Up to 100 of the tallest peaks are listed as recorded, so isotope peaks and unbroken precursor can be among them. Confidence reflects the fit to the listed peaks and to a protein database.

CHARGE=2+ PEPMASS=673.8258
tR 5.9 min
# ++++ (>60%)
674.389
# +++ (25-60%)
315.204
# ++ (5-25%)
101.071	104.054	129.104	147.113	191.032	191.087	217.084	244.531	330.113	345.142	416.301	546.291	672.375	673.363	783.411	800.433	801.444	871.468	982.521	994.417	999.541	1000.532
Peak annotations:
315.204: y3+
871.468: y8+
104.054: imm. M
800.433: y7+
783.411: y7-NH3+
330.113: b3-H2O+
101.071: imm. Q
345.142: SEQ internal
191.087: a2+
217.084: SE internal
129.104: y1-H2O+
999.541: y9+
147.113: y1+
Sequence: MSEQAQTQQPAK
Match probability: 0.90
PTMs: none | Calculated mass: 1345.6296 Da | Precursor error: +5.5 ppm | Explained intensity: 50% | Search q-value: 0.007 | Taxon: Saccharomyces cerevisiae | Order taken from the database: M1-E3, Q6-Q9, P10-A11

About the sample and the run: The sample derives from Saccharomyces cerevisiae. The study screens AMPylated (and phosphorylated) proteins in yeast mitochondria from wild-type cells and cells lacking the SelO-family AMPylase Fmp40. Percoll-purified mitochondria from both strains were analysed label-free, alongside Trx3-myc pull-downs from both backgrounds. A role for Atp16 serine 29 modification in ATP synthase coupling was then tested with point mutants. Sample conditions: material: mitochondria; genotype: fmp40 deletion; method: Orbitrap Exploris 480, DDA positive mode. Protease: trypsin. MS/MS fragmentation: HCD.